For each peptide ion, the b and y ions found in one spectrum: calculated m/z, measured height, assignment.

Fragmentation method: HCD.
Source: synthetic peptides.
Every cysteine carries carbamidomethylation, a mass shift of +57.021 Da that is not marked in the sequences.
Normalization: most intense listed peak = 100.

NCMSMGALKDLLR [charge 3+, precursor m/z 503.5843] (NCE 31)
1) pic 175.119 / 10 = y1+
2) pic 275.081 / 20 = b2+
3) pic 288.203 / 4 = y2+
4) pic 322.708 / 4 = y5++
5) pic 379.250 / 4 = y6++
6) pic 401.287 / 11 = y3+
7) pic 406.121 / 2 = b3+
8) pic 414.769 / 4 = y7++
9) pic 443.279 / 34 = y8++
10) pic 508.800 / 24 = y9++
11) pic 516.314 / 20 = y4+
12) pic 552.316 / 100 = y10++
13) pic 617.836 / 68 = y11++
14) pic 644.409 / 17 = y5+
15) pic 697.851 / 12 = y12++
16) pic 757.493 / 13 = y6+
17) pic 828.530 / 4 = y7+
18) pic 885.552 / 18 = y8+
19) pic 1016.592 / 4 = y9+
20) pic 1103.624 / 5 = y10+

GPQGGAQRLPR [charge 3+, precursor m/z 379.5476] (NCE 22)
1) pic 155.081 / 13 = b2+
2) pic 272.172 / 1 = y2+
3) pic 283.140 / 3 = b3+
4) pic 399.241 / 9 = y7++
5) pic 427.751 / 100 = y8++
6) pic 491.781 / 97 = y9++

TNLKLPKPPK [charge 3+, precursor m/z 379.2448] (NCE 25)
1) pic 147.113 / 10 = y1+
2) pic 171.113 / 7 = y3++
3) pic 216.098 / 35 = b2+
4) pic 244.166 / 17 = y2+
5) pic 283.687 / 11 = y5++
6) pic 285.684 / 1 = b5++
7) pic 329.182 / 9 = b3+
8) pic 340.229 / 6 = y6++
9) pic 341.218 / 100 = y3+
10) pic 398.258 / 1 = b7++
11) pic 404.276 / 16 = y7++
12) pic 446.784 / 8 = b8++
13) pic 457.277 / 5 = b4+
14) pic 460.818 / 42 = y8++
15) pic 469.313 / 17 = y4+
16) pic 495.311 / 5 = b9++
17) pic 517.840 / 37 = y9++
18) pic 566.366 / 51 = y5+
19) pic 570.361 / 10 = b5+
20) pic 667.414 / 2 = b6+
21) pic 679.450 / 31 = y6+
22) pic 807.545 / 6 = y7+

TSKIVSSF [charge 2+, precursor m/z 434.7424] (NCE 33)
1) pic 166.086 / 100 = y1+
2) pic 189.087 / 6 = b2+
3) pic 253.118 / 32 = y2+
4) pic 317.182 / 8 = b3+
5) pic 340.150 / 2 = y3+
6) pic 430.266 / 22 = b4+
7) pic 529.334 / 9 = b5+
8) pic 616.366 / 6 = b6+
9) pic 680.398 / 9 = y6+
10) pic 703.398 / 4 = b7+

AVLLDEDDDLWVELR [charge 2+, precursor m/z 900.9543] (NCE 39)
1) pic 171.113 / 100 = b2+
2) pic 175.119 / 38 = y1+
3) pic 284.197 / 38 = b3+
4) pic 288.203 / 55 = y2+
5) pic 417.246 / 22 = y3+
6) pic 516.314 / 24 = y4+
7) pic 702.393 / 32 = y5+
8) pic 815.477 / 63 = y6+
9) pic 930.504 / 35 = y7+
10) pic 1045.531 / 29 = y8+
11) pic 1160.558 / 23 = y9+
12) pic 1289.601 / 28 = y10+
13) pic 1404.628 / 45 = y11+
14) pic 1517.712 / 19 = y12+
15) pic 1630.796 / 4 = y13+

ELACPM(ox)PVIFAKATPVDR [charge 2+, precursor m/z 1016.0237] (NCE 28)
1) pic 175.119 / 11 = y1+
2) pic 314.171 / 10 = b3+
3) pic 474.202 / 7 = b4+
4) pic 486.267 / 21 = y4+
5) pic 587.315 / 16 = y5+
6) pic 657.382 / 16 = y12++
7) pic 658.352 / 17 = y6+
8) pic 718.290 / 9 = b6+
9) pic 779.427 / 100 = y14++
10) pic 786.447 / 10 = y7+
11) pic 857.484 / 13 = y8+
12) pic 859.442 / 27 = y15++
13) pic 894.960 / 13 = y16++
14) pic 914.411 / 8 = b8+
15) pic 1004.552 / 33 = y9+
16) pic 1117.636 / 15 = y10+
17) pic 1313.758 / 56 = y12+
18) pic 1460.793 / 9 = y13+
19) pic 1557.846 / 39 = y14+

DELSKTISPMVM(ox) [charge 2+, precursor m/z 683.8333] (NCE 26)
1) pic 166.053 / 73 = y1+
2) pic 245.077 / 41 = b2+
3) pic 265.122 / 55 = y2+
4) pic 358.161 / 16 = b3+
5) pic 396.162 / 7 = y3+
6) pic 437.729 / 3 = b8++
7) pic 445.193 / 13 = b4+
8) pic 486.256 / 21 = b9++
9) pic 493.215 / 100 = y4+
10) pic 551.776 / 4 = b10++
11) pic 561.799 / 6 = y10++
12) pic 573.288 / 6 = b5+
13) pic 580.247 / 46 = y5+
14) pic 601.310 / 2 = b11++
15) pic 674.336 / 11 = b6+
16) pic 693.331 / 2 = y6+
17) pic 787.420 / 24 = b7+
18) pic 794.379 / 4 = y7+
19) pic 874.452 / 53 = b8+
20) pic 922.474 / 8 = y8+
21) pic 971.504 / 2 = b9+
22) pic 1009.506 / 19 = y9+
23) pic 1102.545 / 23 = b10+
24) pic 1122.590 / 8 = y10+
25) pic 1201.613 / 17 = b11+

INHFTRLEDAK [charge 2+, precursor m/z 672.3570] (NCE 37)
1) pic 147.113 / 49 = y1+
2) pic 218.150 / 87 = y2+
3) pic 228.134 / 7 = b2+
4) pic 333.177 / 14 = y3+
5) pic 365.193 / 36 = b3+
6) pic 385.209 / 4 = b6++
7) pic 462.219 / 5 = y4+
8) pic 512.262 / 4 = b4+
9) pic 558.793 / 37 = y9++
10) pic 563.786 / 16 = b9++
11) pic 575.304 / 5 = y5+
12) pic 599.304 / 5 = b10++
13) pic 613.309 / 2 = b5+
14) pic 615.815 / 26 = y10++
15) pic 731.405 / 7 = y6+
16) pic 769.410 / 6 = b6+
17) pic 832.452 / 45 = y7+
18) pic 979.521 / 100 = y8+
19) pic 1011.537 / 7 = b8+
20) pic 1116.580 / 23 = y9+
21) pic 1126.564 / 51 = b9+
22) pic 1197.601 / 5 = b10+
23) pic 1230.623 / 6 = y10+

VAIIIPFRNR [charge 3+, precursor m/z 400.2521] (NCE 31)
1) pic 171.113 / 21 = b2+
2) pic 175.119 / 18 = y1+
3) pic 284.197 / 2 = b3+
4) pic 289.162 / 3 = y2+
5) pic 345.196 / 39 = y5++
6) pic 401.738 / 30 = y6++
7) pic 458.280 / 58 = y7++
8) pic 514.822 / 100 = y8++
9) pic 550.340 / 99 = y9++
10) pic 592.331 / 2 = y4+
11) pic 689.384 / 36 = y5+
12) pic 802.468 / 6 = y6+
13) pic 915.552 / 4 = y7+

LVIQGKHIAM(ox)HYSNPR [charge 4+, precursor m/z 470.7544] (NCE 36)
1) pic 175.119 / 21 = y1+
2) pic 213.160 / 39 = b2+
3) pic 272.172 / 26 = y2+
4) pic 386.215 / 8 = y3+
5) pic 387.188 / 28 = y6++
6) pic 457.231 / 3 = y11+++
7) pic 460.706 / 3 = y7++
8) pic 473.247 / 85 = y4+
9) pic 476.238 / 4 = y12+++
10) pic 496.224 / 9 = y8++
11) pic 552.766 / 11 = y9++
12) pic 556.619 / 4 = y14+++
13) pic 621.296 / 29 = y10++
14) pic 636.310 / 100 = y5+
15) pic 685.343 / 4 = y11++
16) pic 713.854 / 17 = y12++
17) pic 773.369 / 46 = y6+
18) pic 777.883 / 10 = y13++
19) pic 920.404 / 9 = y7+
20) pic 991.441 / 27 = y8+
21) pic 1104.526 / 10 = y9+

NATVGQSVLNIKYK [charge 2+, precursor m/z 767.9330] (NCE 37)
1) pic 147.113 / 29 = y1+
2) pic 186.087 / 100 = b2+
3) pic 287.135 / 56 = b3+
4) pic 310.176 / 56 = y2+
5) pic 386.203 / 6 = b4+
6) pic 438.271 / 50 = y3+
7) pic 551.355 / 29 = y4+
8) pic 665.398 / 33 = y5+
9) pic 778.482 / 46 = y6+
10) pic 877.551 / 21 = y7+
11) pic 964.583 / 44 = y8+
12) pic 1092.641 / 12 = y9+
13) pic 1149.663 / 88 = y10+
14) pic 1248.731 / 23 = y11+
15) pic 1349.779 / 10 = y12+

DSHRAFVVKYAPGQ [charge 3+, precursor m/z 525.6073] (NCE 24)
1) pic 147.076 / 71 = y1+
2) pic 203.066 / 4 = b2+
3) pic 204.098 / 20 = y2+
4) pic 248.617 / 3 = b4++
5) pic 301.151 / 74 = y3+
6) pic 340.125 / 4 = b3+
7) pic 357.670 / 41 = b6++
8) pic 372.188 / 6 = y4+
9) pic 381.711 / 5 = y7++
10) pic 407.204 / 64 = b7++
11) pic 431.245 / 3 = y8++
12) pic 456.738 / 17 = b8++
13) pic 520.785 / 14 = b9++
14) pic 535.251 / 3 = y5+
15) pic 567.263 / 7 = b5+
16) pic 602.317 / 14 = b10++
17) pic 618.348 / 9 = y11++
18) pic 637.836 / 93 = b11++
19) pic 663.346 / 18 = y6+
20) pic 686.362 / 21 = b12++
21) pic 686.878 / 30 = y12++
22) pic 714.332 / 17 = b6+
23) pic 714.873 / 100 = b13++
24) pic 762.414 / 32 = y7+
25) pic 813.400 / 17 = b7+
26) pic 861.483 / 9 = y8+
27) pic 912.469 / 21 = b8+
28) pic 1008.551 / 2 = y9+
29) pic 1040.564 / 2 = b9+